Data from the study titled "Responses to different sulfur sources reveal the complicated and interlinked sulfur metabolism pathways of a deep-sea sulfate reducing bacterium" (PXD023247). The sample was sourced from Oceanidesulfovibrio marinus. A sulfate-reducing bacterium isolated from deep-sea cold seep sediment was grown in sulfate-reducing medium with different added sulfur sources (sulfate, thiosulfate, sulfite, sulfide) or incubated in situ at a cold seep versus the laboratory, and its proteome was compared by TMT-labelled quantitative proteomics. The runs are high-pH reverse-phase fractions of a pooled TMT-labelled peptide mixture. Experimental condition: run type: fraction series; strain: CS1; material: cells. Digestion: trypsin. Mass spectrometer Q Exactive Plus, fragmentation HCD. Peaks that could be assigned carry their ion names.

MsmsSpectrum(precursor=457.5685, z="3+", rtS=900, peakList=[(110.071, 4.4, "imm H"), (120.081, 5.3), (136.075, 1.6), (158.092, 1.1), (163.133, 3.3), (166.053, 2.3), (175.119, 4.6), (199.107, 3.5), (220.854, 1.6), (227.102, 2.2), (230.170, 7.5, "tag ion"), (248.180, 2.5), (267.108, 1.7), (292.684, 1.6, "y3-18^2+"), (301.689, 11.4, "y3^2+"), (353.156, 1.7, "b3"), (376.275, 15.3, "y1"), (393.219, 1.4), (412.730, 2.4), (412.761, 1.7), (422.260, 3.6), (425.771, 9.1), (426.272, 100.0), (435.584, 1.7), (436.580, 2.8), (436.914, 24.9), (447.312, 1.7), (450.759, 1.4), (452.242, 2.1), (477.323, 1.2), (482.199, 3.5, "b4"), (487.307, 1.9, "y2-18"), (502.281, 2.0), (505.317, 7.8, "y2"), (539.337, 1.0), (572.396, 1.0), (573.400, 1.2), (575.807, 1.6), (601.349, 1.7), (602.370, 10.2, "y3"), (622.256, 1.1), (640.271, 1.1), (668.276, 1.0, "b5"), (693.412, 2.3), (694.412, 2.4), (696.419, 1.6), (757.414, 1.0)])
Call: NTHEWTPEK[TMT6plex]
Reliability: very high, 99%
Mods: a TMT 6/10/11-plex tag on K9 | Molecular formula: C58[13C]4H92N15[15N]O19 | Calculated monoisotopic mass: 1369.6829 Da | Precursor error: +0.5 ppm | Intensity explained: 25% | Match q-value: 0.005 | Measured neutral mass: 1369.684 Da | Order not fixed by the main ion series: N1-H3